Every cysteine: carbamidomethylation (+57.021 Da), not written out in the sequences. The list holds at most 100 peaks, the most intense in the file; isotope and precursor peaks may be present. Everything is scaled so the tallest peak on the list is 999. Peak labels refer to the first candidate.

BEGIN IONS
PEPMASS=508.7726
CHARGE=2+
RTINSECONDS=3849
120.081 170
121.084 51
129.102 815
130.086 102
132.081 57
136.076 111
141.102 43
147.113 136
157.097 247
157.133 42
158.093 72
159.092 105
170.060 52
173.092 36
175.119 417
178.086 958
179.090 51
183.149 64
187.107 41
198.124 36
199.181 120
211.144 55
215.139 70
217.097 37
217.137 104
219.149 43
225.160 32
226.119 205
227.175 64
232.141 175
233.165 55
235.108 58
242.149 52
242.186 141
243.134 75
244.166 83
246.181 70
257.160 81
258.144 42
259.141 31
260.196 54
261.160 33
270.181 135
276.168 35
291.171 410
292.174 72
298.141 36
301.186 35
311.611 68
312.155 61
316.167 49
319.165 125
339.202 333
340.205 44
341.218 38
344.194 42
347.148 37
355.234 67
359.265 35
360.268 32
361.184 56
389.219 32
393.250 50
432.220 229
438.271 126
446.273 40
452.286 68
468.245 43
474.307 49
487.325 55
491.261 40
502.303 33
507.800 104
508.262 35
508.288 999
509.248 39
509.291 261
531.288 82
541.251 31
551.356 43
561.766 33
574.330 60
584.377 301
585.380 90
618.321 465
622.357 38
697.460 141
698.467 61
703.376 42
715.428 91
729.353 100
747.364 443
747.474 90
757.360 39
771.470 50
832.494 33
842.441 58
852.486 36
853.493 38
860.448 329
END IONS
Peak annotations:
175.119: y1+
232.141: y2+
361.184: y3+
432.220: y4+
531.288: y5+
618.321: y6+
747.364: y7+
860.448: y8+
157.097: b1+
270.181: b2+
158.093: y1-NH3+
729.353: y7-H2O+
468.245: b4-H2O+
129.102: a1+
242.186: a2+
258.144: SVA internal
Candidate: [Carbamyl]-ILESVAEGR
Certainty: 0.99
Alternatives: none close
Chemical formula: C42H73N13O16
Calculated monoisotopic mass: 1015.5298 Da
Organism: Homo sapiens
Order not fixed by the main ion series: none

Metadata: Organism(s): Homo sapiens. The sample: clinical group: histologically normal; time: adult; material: CD4+ T cells; extract: basic reversed-phase peptide fractionation; method: basic reversed-phase fractionation, LTQ Orbitrap Elite; fraction: 04. Enzymatic digestion was performed using trypsin. Fragmentation | HCD.